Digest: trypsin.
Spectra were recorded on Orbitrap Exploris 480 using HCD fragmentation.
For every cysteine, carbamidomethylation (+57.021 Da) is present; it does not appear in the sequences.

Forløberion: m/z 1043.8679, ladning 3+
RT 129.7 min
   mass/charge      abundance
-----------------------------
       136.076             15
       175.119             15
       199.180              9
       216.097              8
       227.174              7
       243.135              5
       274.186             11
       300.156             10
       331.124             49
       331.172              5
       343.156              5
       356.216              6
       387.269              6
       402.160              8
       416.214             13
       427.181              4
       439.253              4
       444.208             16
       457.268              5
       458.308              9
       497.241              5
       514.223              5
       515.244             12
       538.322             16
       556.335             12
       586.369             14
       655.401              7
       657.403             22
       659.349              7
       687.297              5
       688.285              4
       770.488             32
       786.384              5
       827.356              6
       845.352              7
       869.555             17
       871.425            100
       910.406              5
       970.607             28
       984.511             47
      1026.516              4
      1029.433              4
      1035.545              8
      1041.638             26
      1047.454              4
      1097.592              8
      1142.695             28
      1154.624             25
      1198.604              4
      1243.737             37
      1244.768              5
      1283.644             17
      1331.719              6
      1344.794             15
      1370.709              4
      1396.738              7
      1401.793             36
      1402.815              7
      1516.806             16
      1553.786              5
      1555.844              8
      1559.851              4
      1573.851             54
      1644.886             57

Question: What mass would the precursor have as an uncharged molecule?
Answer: A neutral mass of 3128.582 Da follows from (m/z − 1.00728) × 3.

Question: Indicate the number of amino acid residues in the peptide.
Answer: Length: 28 residues.

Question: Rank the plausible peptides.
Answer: LIETVVDIDEAATEAYLEGILPDNEQIR
Est. probability: 99%

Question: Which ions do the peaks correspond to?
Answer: imm. Y 136.076, y(1) 175.119, a(2) 199.180, b(2) 227.174, int. LEG 300.156, b(3) 356.216, b(4)-18 439.253, b(4) 457.268, b(5)-18 538.322, b(5) 556.335, b(6) 655.401, y(5) 659.349, y(7) 871.425, y(8) 984.511, y(9) 1097.592, y(10) 1154.624, b(11) 1198.604, y(11) 1283.644, b(13) 1370.709, y(12) 1396.738
Likely interfering peptide: TNDIAGDGTTTATVLAQAIVR (2+, m/z 1044.55): b(2) 216.097, y(2) 274.186, b(3) 331.124, y(3) 387.269, b(4) 444.208, y(4) 458.308, b(5) 515.244, y(5) 586.369, y(6) 657.403, b(7) 687.297, y(7) 770.488, y(8) 869.555, y(9) 970.607, y(10) 1041.638, b(11) 1047.454, y(11) 1142.695, y(12) 1243.737, y(16) 1573.851, y(17) 1644.886